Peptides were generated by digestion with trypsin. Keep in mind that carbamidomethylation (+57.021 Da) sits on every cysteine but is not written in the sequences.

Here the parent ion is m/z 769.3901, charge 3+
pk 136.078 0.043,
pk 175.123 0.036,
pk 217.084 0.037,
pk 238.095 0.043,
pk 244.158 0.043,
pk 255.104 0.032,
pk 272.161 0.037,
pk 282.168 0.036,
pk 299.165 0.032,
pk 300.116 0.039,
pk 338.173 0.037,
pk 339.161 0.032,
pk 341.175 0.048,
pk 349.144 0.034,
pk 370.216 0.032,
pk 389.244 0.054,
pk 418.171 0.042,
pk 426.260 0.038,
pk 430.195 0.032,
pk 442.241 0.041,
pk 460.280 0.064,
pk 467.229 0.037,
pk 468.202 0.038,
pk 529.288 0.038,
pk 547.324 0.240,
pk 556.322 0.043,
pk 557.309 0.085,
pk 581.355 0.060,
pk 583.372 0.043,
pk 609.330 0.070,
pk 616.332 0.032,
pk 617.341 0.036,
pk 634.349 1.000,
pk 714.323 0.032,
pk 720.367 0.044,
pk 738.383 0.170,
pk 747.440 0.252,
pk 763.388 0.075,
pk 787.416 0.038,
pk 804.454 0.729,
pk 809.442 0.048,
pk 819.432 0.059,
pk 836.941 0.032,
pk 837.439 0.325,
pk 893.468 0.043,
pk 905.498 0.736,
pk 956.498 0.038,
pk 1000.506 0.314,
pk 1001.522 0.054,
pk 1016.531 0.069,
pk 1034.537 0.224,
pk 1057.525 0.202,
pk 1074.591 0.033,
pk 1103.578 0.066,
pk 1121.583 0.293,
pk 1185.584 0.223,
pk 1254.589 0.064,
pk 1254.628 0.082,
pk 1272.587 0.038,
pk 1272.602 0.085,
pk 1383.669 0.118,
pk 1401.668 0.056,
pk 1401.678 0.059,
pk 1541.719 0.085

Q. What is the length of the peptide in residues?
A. Peptide length = 22 residues.

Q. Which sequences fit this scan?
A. TGLSIHEVYGQSETGISSATLR
Conf.: secure

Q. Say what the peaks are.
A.
m/z 175.123: y1
m/z 389.244: y3
m/z 460.280: y4
m/z 547.324: y5
m/z 634.349: y6
m/z 747.440: y7
m/z 804.454: y8
m/z 905.498: y9
m/z 1034.537: y10
m/z 1121.583: y11
m/z 1074.591: y20^2
m/z 272.161: b3
m/z 609.330: b6
m/z 738.383: b7
m/z 837.439: b8
m/z 1000.506: b9
m/z 1057.525: b10
m/z 529.288: b10^2
m/z 1185.584: b11
m/z 1272.602: b12
m/z 1401.668: b13
m/z 836.941: b16^2
m/z 616.332: y6-H2O
m/z 617.341: y6-NH3
m/z 787.416: y8-NH3
m/z 1016.531: y10-H2O
m/z 1103.578: y11-H2O
m/z 341.175: b4-H2O
m/z 720.367: b7-H2O
m/z 819.432: b8-H2O
m/z 1254.628: b12-H2O
m/z 1383.669: b13-H2O
m/z 1541.719: b15-H2O
m/z 244.158: a3
m/z 809.442: a8
m/z 763.388: precursor-H2O^3
m/z 217.084: internal-SE
m/z 349.144: internal-YGQ
m/z 467.229: internal-SIHE
m/z 136.078: immonium Y
m/z 1001.522: b9 isotope

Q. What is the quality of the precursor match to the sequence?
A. The error is -2.8 ppm relative to the theoretical m/z of 769.3923.

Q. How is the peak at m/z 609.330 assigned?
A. The peak at m/z 609.330 is the ion b6, which here means the first 6 residues (TGLSIH), charge 1+.

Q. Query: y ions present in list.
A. y1, y3, y4, y5, y6, y7, y8, y9, y10, y11 and y20.